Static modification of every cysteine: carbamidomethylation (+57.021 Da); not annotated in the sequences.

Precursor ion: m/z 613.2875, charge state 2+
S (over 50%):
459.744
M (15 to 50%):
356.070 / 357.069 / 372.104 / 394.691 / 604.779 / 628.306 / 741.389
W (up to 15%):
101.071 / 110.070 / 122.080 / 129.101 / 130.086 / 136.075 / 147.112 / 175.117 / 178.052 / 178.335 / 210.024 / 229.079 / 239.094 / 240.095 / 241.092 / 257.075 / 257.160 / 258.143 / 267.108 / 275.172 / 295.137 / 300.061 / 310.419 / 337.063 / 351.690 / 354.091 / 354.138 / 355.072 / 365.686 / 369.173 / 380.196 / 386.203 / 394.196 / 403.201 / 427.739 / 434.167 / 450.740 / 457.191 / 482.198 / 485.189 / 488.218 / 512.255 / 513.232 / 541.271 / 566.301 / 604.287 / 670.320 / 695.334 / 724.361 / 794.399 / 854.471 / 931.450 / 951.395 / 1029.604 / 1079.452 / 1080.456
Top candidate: PEEEIDHTGAK - 0.35
Peak labels: 110.070 immonium H; 129.101 y1-H2O; 130.086 y1-NH3; 147.112 y1; 257.160 y3-H2O; 258.143 y3-NH3; 275.172 y3; 354.138 int. DHT; 457.191 a4; 485.189 b4; 604.287 parent-H2O++; 604.779 parent-NH3++; 628.306 y6; 724.361 y7-NH3; 741.389 y7; 951.395 b8; 1079.452 b10; 1080.456 b10 isotope

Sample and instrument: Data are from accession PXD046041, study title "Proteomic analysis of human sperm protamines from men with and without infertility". The sample material stems from Homo sapiens. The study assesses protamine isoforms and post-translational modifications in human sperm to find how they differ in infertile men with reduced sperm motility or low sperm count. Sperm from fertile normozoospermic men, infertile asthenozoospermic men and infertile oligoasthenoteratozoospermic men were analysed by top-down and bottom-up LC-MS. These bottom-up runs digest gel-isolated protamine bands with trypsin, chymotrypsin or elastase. Experimental condition: material: sperm; extract: acid-extracted protamines, gel bands of protamine 1 and 2. The digest was prepared with trypsin. Instrument = Orbitrap Fusion Lumos.